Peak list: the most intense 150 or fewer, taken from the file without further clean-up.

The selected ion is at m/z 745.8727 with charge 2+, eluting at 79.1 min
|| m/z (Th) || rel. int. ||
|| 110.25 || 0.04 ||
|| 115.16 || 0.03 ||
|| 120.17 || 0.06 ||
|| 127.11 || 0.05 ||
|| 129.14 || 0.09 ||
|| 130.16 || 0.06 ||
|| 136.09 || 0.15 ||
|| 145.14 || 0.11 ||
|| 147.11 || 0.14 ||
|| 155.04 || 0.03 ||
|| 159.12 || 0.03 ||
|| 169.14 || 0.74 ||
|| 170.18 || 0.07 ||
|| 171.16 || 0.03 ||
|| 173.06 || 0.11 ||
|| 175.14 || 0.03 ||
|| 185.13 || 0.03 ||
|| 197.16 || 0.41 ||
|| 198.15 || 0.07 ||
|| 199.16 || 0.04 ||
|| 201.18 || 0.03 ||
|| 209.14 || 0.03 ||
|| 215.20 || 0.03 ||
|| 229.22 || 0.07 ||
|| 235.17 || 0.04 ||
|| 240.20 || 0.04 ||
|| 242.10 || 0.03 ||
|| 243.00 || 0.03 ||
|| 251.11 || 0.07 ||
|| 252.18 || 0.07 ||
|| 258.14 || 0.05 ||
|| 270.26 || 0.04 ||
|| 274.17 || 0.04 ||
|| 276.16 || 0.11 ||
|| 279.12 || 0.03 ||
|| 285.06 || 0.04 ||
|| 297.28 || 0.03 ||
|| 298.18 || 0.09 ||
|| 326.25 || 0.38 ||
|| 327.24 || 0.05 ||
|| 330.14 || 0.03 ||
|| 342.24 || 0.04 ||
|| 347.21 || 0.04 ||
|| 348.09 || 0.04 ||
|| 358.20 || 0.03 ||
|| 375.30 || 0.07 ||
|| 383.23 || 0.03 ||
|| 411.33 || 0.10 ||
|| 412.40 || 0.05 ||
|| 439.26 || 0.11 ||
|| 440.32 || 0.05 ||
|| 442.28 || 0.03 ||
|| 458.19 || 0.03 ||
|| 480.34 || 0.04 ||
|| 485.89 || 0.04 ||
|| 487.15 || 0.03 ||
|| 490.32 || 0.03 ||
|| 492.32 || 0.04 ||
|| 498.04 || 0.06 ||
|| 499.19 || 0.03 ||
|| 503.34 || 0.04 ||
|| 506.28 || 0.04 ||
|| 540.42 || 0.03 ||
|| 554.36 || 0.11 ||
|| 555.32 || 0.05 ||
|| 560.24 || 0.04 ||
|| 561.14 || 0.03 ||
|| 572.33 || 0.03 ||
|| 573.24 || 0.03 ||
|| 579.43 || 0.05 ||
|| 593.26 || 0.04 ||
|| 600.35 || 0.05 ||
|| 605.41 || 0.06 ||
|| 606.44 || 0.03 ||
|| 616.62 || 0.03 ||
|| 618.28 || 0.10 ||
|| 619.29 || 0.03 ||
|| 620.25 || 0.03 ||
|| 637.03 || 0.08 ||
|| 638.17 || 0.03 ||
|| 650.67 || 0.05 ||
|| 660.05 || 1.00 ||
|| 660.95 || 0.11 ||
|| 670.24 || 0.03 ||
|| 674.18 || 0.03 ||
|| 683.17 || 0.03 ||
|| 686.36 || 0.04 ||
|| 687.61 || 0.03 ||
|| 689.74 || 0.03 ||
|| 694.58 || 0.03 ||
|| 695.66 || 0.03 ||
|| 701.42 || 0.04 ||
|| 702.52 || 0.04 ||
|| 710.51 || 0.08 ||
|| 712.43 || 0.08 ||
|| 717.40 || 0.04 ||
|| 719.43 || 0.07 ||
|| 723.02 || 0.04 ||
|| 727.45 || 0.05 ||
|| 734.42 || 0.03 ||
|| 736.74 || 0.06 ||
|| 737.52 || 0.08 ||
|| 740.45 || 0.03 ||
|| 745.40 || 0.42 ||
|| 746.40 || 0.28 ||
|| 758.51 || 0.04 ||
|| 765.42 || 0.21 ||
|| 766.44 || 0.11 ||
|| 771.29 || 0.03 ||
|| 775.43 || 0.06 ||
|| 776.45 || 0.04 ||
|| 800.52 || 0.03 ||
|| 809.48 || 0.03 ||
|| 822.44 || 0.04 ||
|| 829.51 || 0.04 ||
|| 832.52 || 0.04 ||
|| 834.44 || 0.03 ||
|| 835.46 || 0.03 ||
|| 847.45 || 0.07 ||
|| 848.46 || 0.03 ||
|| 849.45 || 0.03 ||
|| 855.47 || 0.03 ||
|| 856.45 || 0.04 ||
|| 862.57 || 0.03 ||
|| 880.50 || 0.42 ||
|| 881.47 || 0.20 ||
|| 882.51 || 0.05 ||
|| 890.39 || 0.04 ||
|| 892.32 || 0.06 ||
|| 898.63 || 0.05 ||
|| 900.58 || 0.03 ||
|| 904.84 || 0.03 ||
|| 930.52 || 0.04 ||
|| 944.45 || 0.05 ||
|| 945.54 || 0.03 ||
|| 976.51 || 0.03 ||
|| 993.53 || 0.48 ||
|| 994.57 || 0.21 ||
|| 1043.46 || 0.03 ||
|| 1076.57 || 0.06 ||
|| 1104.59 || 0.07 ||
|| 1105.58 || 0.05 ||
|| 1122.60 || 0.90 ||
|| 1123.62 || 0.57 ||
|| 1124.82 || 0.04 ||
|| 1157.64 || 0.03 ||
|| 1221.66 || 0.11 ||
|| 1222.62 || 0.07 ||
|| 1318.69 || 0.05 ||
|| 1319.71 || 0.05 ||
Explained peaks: 147.11 (y1 +K) | 276.16 (y2 +E) | 375.30 (y3 +V) | 503.34 (y4 +Q) | 618.28 (y5 +S(fo)) | 765.42 (y6 +F) | 880.50 (y7 +D) | 993.53 (y8 +L) | 1122.60 (y9 +E) | 1221.66 (y10 +V) | 1318.69 (y11 +P) | 660.05 (y11^2+) | 173.06 (b2 +AT) | 270.26 (b3 +P) | 129.14 (y1-H2O) | 258.14 (y2-H2O) | 358.20 (y3-NH3) | 600.35 (y5-H2O) | 976.51 (y8-NH3) | 1104.59 (y9-H2O) | 155.04 (b2-H2O) | 252.18 (b3-H2O) | 480.34 (b5-H2O) | 855.47 (b8-H2O) | 145.14 (a2) | 120.17 (imm F) | 619.29 (y5 isotope) | 766.44 (y6 isotope) | 881.47 (y7 isotope) | 994.57 (y8 isotope) | 1123.62 (y9 isotope) | 1222.62 (y10 isotope) | 1319.71 (y11 isotope)
First choice: ATPVELDFS(fo)QVEK [probable, 90%]
Calculated monoisotopic mass: 1489.7300 Da
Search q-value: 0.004
Measured neutral mass: 1489.731 Da
Order taken from the database: A1-T2

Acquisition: Proteins were digested with trypsin. How were the spectra acquired? On Orbitrap Fusion, using HCD. Fragments were measured at unit resolution, so match them within 0.5 m/z.